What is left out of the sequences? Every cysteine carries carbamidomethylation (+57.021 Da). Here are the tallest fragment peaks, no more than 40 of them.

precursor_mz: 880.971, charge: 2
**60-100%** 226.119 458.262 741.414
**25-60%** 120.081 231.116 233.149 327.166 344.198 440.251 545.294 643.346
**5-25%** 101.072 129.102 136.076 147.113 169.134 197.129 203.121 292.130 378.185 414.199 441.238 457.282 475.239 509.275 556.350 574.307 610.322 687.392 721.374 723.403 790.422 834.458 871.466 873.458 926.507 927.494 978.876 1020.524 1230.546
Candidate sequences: {"VMFPVFLGEPVSPQTL": "99%"}
PTMs: none | Monoisotopic mass: 1759.9219 Da | Source protein: Glutathione S-transferase theta-1 (GSTT1, P30711) | Position in protein: 118-133 | Species: Homo sapiens | Order not shown by the fragments: V1-M2, G8-E9, P10-V11, P13-Q14, T15-L16
Ions assigned: immonium Q at 101.072, immonium F at 120.081, int(PV-CO) at 169.134, int(PV) at 197.129, a2 at 203.121, int(PQ) at 226.119, b2 at 231.116, y2 at 233.149, int(PQT) at 327.166, int(FPV) at 344.198, b3 at 378.185, int(SPQT) at 414.199, y4-H2O at 440.251, y4-NH3 at 441.238, int(PVFL) at 457.282, y4 at 458.262, b4 at 475.239, int(PVSPQ) at 509.275, y5 at 545.294, b5 at 574.307, int(PVSPQT) at 610.322, int(PVFLGE) at 643.346, b6 at 721.374, y7-H2O at 723.403, y7 at 741.414, b7 at 834.458, b9 at 1020.524

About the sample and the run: Origin (species): Homo sapiens. The sample: method: Q Exactive, LC-MS/MS. The data were collected using HCD fragmentation.